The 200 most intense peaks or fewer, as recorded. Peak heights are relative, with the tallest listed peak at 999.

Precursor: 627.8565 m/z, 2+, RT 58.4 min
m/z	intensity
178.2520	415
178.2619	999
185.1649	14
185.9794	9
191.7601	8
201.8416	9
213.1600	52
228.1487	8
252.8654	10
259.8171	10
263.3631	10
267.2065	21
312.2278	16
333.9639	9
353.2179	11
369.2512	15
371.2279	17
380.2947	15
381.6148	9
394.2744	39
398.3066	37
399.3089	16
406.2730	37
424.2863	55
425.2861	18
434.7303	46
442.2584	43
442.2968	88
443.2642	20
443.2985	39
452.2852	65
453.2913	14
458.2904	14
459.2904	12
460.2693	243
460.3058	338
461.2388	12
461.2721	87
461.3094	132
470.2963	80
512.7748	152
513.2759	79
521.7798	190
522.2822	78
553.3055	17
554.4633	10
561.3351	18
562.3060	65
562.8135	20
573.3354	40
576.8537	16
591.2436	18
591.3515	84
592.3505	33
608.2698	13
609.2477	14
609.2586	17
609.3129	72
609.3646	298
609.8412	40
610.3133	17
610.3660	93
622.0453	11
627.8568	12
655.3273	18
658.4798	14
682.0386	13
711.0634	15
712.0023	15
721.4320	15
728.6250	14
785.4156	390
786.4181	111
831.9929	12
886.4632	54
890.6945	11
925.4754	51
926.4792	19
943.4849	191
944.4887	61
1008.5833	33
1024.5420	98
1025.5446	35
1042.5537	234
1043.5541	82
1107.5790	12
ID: IVVGTPGRLDDL (near certain, 99%)
Formula: C55H95N15O18
Theoretical neutral mass: 1253.6980 Da
Error: +0.4 ppm
Explained intensity: 38%
Backbone bonds with an ion: 6 of 11
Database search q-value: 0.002
Species: Homo sapiens
Observed mass: 1253.698 Da
Fragment matches: 785.4156 -> y7, 886.4632 -> y8 +T, 943.4849 -> y9 +G, 1042.5537 -> y10 +V, 521.7798 -> y10^2, 213.1600 -> b2 +IV, 312.2278 -> b3 +V, 369.2512 -> b4 +G, 470.2963 -> b5 +T, 1008.5833 -> b10, 562.3060 -> b11^2 +D, 434.7303 -> y8-H2O^2, 925.4754 -> y9-H2O, 1024.5420 -> y10-H2O, 512.7748 -> y10-H2O^2, 452.2852 -> b5-H2O, 553.3055 -> b11-H2O^2, 185.1649 -> a2, 627.8568 -> precursor^2, 453.2913 -> b5-H2O+i, 513.2759 -> y10-H2O^2+i, 522.2822 -> y10^2+i, 786.4181 -> y7+i, 926.4792 -> y9-H2O+i, 944.4887 -> y9+i, 1025.5446 -> y10-H2O+i, 1043.5541 -> y10+i

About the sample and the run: The sample was taken from Homo sapiens. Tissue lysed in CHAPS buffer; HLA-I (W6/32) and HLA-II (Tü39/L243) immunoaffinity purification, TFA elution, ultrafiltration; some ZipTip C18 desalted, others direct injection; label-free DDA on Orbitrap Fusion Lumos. Recorded for this sample: material: brain tumor tissue; clinical group: medulloblastoma; extract: HLA class I immunoprecipitation (W6/32). Enzyme: none (no digestion step). MS2 spectra: CID, acquired on Orbitrap Fusion Lumos.